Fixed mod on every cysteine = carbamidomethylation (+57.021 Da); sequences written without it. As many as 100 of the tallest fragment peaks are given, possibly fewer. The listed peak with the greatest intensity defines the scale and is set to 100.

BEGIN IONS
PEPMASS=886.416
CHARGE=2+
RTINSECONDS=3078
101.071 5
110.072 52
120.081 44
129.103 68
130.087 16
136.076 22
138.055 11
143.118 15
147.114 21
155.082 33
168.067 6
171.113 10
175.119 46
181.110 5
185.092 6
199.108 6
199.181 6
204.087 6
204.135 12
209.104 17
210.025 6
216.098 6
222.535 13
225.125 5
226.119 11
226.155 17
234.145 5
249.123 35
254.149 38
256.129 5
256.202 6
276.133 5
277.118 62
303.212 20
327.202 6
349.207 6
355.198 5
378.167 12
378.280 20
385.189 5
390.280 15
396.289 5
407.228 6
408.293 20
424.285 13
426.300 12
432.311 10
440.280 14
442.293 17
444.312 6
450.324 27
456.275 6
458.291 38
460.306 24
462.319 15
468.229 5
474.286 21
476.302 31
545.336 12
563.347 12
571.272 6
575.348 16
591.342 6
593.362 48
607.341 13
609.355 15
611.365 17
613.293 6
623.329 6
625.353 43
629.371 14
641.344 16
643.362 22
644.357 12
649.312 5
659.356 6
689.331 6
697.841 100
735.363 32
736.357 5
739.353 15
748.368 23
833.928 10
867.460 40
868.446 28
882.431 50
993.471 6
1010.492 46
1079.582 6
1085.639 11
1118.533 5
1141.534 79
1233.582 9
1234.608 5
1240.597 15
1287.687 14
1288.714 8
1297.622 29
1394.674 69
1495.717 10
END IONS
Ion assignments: y1 (175.119) | y2 (303.212) | y6 (735.363) | y7 (882.431) | y8 (1010.492) | y9 (1141.534) | y9^2 (571.272) | y10 (1240.597) | y11 (1297.622) | y11^2 (649.312) | y12 (1394.674) | y12^2 (697.841) | y13 (1495.717) | y13^2 (748.368) | b2 (277.118) | b3 (378.167) | y8-NH3 (993.471) | y12-NH3^2 (689.331) | y13-H2O^2 (739.353) | b6-H2O (613.293) | a2 (249.123) | int. PGV (254.149) | int. TPG (256.129) | int. TPGV (355.198) | int. PGVM (385.189) | immonium Q (101.071) | immonium F (120.081)
Possible sequences: {"FETPGVMQFSSEEKR": 0.99}
Theoretical neutral mass: 1770.8247 Da; Cleavages seen: 10 of 14; Protein match: 2-oxoglutarate dehydrogenase-like, mitochondrial (OGDHL, Q9ULD0); Protein positions: 225-239; Species: Homo sapiens

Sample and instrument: The sample originates from Homo sapiens. Digested with trypsin. Precursors were fragmented using HCD.